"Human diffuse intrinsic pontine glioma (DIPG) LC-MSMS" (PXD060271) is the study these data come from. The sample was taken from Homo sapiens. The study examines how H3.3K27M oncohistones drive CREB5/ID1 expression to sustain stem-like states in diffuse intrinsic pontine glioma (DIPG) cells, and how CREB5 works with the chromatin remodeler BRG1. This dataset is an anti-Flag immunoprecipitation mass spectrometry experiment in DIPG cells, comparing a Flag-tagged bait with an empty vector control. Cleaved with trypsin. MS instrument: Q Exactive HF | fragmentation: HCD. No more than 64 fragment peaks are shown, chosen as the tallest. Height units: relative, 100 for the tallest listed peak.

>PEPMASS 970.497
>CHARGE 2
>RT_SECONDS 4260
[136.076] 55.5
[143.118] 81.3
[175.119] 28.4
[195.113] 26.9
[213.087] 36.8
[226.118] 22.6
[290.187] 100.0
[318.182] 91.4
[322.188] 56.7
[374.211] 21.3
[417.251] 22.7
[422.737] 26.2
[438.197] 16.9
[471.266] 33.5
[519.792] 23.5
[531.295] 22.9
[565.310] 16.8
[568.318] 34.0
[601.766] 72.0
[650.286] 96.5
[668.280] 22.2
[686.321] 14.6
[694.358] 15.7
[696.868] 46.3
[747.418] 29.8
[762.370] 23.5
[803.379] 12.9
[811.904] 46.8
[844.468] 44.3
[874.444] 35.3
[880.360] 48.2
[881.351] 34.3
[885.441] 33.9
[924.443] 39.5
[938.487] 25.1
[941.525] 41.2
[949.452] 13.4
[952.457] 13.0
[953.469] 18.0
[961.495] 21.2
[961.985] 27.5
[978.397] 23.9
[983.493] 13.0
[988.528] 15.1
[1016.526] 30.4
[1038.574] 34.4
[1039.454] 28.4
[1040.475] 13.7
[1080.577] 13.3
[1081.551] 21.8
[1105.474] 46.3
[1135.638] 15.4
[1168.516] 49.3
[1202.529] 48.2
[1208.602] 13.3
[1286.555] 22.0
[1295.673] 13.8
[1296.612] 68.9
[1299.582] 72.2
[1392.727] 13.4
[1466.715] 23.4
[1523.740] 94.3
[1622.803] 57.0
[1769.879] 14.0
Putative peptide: (+57.02)-IFVGGIKEDTEEYNLR (confidence 0.80); alternatively another sequence or form (confidence 0.20)
Fragment ions: 175.12 y1 | 565.31 y4 | 694.36 y5 | 924.44 y7 | 1168.52 y9 | 1296.61 y10 | 1466.72 y12 | 1523.74 y13 | 762.37 y13²⁺ | 1622.80 y14 | 811.90 y14²⁺ | 1769.88 y15 | 885.44 y15²⁺ | 318.18 b2 | 417.25 b3 | 531.30 b5 | 874.44 b15-H2O²⁺ | 143.12 a1 | 290.19 a2 | 961.50 precursor-H2O²⁺ | 961.99 precursor-NH3²⁺ | 136.08 Imm-Y